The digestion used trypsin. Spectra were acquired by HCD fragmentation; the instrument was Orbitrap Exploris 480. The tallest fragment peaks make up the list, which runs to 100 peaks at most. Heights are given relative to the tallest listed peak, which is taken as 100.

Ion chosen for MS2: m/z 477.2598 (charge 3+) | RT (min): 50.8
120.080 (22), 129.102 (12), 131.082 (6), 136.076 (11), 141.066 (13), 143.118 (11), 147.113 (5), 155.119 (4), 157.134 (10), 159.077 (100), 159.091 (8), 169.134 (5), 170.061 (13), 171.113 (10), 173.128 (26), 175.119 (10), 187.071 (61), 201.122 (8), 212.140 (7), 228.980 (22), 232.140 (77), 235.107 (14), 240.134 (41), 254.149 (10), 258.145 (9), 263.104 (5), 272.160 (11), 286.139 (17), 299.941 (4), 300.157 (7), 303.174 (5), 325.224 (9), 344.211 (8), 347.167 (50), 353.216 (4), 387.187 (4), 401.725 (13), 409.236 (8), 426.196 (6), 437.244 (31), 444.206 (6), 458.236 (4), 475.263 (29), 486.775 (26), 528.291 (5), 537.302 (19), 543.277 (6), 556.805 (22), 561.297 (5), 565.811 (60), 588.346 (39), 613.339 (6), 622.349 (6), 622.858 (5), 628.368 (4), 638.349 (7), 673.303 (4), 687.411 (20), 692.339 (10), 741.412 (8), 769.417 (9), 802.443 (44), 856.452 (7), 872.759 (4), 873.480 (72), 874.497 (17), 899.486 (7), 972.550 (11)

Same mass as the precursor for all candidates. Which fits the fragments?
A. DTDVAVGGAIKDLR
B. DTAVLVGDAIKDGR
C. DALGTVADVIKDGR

Option C.

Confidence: 0.99
Fragment assignments: 175.119 y1, 232.140 y2, 347.167 y3, 475.263 y4, 588.346 y5, 687.411 y6, 344.211 y6^2, 802.443 y7, 401.725 y7^2, 873.480 y8, 437.244 y8^2, 972.550 y9, 486.775 y9^2, 537.302 y10^2, 565.811 y11^2, 622.349 y12^2, 187.071 b2, 300.157 b3, 458.236 y4-NH3, 856.452 y8-NH3, 528.291 y10-H2O^2, 556.805 y11-H2O^2, 159.077 a2, 272.160 a3, 143.118 int. LG-CO, 171.113 int. LG, 173.128 int. TV-CO, 201.122 int. TV, 240.134 int. GTV-H2O, 258.145 int. GTV, 286.139 int. VAD, 387.187 int. TVAD